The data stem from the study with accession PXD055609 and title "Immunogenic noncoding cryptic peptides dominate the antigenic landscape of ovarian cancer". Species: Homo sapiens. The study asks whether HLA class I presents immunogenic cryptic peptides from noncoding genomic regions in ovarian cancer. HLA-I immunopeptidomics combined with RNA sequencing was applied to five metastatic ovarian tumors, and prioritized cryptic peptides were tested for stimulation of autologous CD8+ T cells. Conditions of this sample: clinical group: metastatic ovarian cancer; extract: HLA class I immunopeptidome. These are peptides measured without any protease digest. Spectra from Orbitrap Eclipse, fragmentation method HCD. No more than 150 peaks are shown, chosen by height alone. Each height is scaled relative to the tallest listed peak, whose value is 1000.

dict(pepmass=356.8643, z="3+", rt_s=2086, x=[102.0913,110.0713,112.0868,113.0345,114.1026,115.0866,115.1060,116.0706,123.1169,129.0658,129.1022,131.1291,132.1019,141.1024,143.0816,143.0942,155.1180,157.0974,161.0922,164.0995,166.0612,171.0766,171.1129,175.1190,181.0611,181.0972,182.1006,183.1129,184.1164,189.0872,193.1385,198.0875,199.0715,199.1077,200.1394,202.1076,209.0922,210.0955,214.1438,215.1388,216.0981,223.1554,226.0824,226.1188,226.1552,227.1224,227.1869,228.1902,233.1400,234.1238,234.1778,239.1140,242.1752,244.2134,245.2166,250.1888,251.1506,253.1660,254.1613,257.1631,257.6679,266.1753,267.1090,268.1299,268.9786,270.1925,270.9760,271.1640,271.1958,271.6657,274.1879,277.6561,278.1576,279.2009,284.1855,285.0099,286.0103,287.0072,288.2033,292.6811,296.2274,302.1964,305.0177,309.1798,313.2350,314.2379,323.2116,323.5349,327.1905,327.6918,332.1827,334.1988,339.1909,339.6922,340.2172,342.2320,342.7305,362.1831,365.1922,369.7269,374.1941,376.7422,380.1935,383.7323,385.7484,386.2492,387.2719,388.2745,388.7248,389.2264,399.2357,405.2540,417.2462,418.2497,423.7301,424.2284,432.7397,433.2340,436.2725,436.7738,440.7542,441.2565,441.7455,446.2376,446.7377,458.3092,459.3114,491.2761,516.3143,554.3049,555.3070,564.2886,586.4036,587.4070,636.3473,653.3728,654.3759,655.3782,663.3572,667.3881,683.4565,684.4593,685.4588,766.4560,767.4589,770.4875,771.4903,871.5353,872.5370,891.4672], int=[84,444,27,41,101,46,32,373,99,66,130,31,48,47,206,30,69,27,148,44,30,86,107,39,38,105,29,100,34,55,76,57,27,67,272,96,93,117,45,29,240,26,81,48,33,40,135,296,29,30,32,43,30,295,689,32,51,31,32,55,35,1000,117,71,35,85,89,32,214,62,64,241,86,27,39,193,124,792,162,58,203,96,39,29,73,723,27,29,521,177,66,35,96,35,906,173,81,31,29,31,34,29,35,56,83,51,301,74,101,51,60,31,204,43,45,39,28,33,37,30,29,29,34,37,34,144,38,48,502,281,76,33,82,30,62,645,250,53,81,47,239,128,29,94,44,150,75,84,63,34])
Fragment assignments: 274.1879 -> y2 +RV, 387.2719 -> y3 +L, 516.3143 -> y4 +E, 653.3728 -> y5 +H, 327.1905 -> y5^2+, 766.4560 -> y6 +I, 383.7323 -> y6^2+, 440.7542 -> y7^2+ +N, 491.2761 -> y8^2+ +T, 189.0872 -> b2 +ST, 257.1631 -> y2-NH3, 636.3473 -> y5-NH3, 171.0766 -> b2-H2O, 161.0922 -> a2, 362.1831 -> internal IHE-H2O, 365.1922 -> internal NIH, 380.1935 -> internal IHE, 399.2357 -> internal ELR, 110.0713 -> immonium H, 112.0868 -> immonium R-NH3, 327.6918 -> y5^2+ isotope, 388.2745 -> y3 isotope, 441.2565 -> y7^2+ isotope, 654.3759 -> y5 isotope, 655.3782 -> y5 2nd isotope, 767.4589 -> y6 isotope
What it could be:
  STNIHELRV [0.99]
Modifications: none
Monoisotopic mass: 1067.5724 Da
Precursor mass error: -1.2 ppm
Bond coverage: 7 of 8
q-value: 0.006
Protein: Patatin-like phospholipase domain-containing protein 2 (PNPLA2, Q96AD5)
Protein's organism: Homo sapiens
Neutral mass: 1067.571 Da
Order taken from the database: R8-V9
Probable second peptide in the scan: VPTSPKGRLL (3+, m/z 356.56): 132.1019 -> y1, 458.3092 -> y4, 586.4036 -> y5, 683.4565 -> y6, 770.4875 -> y7, 871.5353 -> y8